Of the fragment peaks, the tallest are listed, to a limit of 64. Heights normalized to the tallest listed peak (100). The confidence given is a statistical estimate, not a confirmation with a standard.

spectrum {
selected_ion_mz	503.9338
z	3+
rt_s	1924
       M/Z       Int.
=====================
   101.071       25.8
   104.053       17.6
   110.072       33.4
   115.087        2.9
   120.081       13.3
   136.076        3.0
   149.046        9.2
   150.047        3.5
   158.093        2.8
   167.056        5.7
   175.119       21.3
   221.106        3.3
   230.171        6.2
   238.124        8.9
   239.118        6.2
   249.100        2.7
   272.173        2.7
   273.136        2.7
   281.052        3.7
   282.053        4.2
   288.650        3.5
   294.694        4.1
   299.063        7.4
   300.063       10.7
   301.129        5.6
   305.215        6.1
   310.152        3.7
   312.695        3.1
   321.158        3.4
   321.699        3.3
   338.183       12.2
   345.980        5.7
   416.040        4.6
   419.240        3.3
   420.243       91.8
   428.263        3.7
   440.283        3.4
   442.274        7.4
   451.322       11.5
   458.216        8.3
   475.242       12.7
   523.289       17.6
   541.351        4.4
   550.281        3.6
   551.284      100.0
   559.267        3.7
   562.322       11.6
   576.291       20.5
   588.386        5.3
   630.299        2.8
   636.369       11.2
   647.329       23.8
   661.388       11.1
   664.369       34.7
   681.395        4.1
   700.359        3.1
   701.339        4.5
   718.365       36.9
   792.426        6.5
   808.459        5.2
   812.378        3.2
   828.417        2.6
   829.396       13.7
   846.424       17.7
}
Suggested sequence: (+304.21)-DMLQAATHYR
Estimated confidence: 99%
Calculated monoisotopic mass: 1508.7730 Da
Error: +4.3 ppm
Matched intensity: 76%
Bond coverage: 9 of 9
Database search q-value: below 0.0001
Taxon: Mus musculus
Measured neutral mass: 1508.780 Da
Ions assigned: 551.284 (b2), 420.243 (b1), 718.365 (y6), 664.369 (b3), 110.072 (imm. H), 101.071 (imm. Q), 647.329 (y5), 175.119 (y1), 576.291 (y4), 846.424 (y7), 104.053 (imm. M), 523.289 (a2), 829.396 (y7-NH3), 475.242 (y3), 338.183 (y2), 636.369 (a3), 238.124 (y3++), 458.216 (y3-NH3), 792.426 (b4), 305.215 (whole tag), 301.129 (internal-HY), 701.339 (y6-NH3), 559.267 (y4-NH3), 310.152 (internal-ATH), 288.650 (y4++), 321.158 (y2-NH3), 700.359 (y6-H2O), 136.076 (imm. Y), 158.093 (y1-NH3), 630.299 (y5-NH3), 273.136 (internal-HY-CO), 828.417 (y7-H2O)

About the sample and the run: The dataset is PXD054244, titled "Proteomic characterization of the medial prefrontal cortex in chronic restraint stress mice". The analysed material came from Mus musculus. Sample conditions: material: medial prefrontal cortex. For digestion, trypsin was used. What were the spectra measured on? Orbitrap Fusion Lumos.